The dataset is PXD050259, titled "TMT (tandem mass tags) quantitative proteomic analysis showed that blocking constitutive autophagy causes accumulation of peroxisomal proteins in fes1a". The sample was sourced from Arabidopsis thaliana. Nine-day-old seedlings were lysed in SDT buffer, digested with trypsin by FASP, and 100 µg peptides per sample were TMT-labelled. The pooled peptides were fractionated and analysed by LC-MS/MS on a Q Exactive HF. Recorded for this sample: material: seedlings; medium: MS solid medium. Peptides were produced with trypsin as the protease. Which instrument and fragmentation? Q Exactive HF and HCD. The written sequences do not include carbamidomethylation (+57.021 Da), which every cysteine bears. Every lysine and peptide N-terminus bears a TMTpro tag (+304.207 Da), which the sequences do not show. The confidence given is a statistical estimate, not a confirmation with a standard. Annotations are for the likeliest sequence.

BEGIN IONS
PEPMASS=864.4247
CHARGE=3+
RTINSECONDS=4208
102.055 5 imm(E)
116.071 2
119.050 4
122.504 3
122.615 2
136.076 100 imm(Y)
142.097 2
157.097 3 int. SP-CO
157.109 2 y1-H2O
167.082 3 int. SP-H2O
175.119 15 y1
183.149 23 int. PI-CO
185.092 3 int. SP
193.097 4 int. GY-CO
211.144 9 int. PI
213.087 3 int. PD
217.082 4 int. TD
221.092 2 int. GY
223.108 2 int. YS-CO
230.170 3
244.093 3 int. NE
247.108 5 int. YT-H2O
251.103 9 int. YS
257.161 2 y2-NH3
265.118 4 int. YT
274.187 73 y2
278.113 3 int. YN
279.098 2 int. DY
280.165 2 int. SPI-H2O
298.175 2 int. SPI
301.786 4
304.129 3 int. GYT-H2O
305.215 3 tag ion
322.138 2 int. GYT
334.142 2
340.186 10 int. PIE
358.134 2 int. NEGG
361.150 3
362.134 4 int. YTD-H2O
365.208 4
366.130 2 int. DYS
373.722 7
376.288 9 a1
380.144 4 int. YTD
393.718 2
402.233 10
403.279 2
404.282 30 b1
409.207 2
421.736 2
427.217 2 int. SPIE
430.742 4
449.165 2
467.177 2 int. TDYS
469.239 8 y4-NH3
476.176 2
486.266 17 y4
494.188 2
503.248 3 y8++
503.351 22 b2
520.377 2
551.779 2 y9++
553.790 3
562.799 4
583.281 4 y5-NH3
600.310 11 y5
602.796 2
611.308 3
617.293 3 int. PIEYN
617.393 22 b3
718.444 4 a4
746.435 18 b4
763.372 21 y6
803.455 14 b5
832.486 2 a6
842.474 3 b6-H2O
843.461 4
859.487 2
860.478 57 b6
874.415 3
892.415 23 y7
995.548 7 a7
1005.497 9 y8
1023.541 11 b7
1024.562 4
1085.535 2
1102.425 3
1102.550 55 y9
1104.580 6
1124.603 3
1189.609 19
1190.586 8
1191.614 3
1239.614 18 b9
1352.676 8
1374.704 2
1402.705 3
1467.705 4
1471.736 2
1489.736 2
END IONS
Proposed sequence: VVNEGGYTDYSPIEYNPDVR, 99%
Mods: only the fixed ones | Formula: C109[13C]7H172N26[15N]2O39 | Calculated mass: 2590.2512 Da | Error: +0.4 ppm